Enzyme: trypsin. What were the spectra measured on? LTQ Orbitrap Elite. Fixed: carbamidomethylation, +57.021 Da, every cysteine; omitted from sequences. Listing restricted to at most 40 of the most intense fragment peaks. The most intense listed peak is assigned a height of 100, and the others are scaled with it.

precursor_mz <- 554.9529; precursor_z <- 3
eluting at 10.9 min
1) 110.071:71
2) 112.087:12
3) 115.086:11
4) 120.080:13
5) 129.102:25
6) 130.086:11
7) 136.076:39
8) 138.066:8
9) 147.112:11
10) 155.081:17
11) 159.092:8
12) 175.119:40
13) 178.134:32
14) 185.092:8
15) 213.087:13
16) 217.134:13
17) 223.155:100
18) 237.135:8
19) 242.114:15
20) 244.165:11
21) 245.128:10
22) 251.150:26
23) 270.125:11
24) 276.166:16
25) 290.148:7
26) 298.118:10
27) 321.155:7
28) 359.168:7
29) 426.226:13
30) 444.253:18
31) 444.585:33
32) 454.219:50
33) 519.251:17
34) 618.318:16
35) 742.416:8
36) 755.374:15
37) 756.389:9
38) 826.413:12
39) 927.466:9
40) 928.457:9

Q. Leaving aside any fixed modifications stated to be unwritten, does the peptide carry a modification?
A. The answer is no.

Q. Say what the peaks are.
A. y1 +R = 175.119, y2 +T = 276.166, y5 +GGE = 519.251, y6 +V = 618.318, y7 +H = 755.374, y8 +A = 826.413, y9 +T = 927.466, b2 +HI = 251.150, a2 = 223.155, internal PG = 155.081, internal SP = 185.092, internal PF-CO = 217.134, internal HV = 237.135, internal PGS = 242.114, internal PF = 245.128, immonium H = 110.071, immonium R-NH3 = 112.087, immonium F = 120.080

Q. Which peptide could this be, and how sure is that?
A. HIPGSPFTAHVGGETR
How sure: 99%

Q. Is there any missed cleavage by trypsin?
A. Count: 0.

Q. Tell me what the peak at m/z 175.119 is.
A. The ion y1 accounts for m/z 175.119: the last residue (R), charge 1+.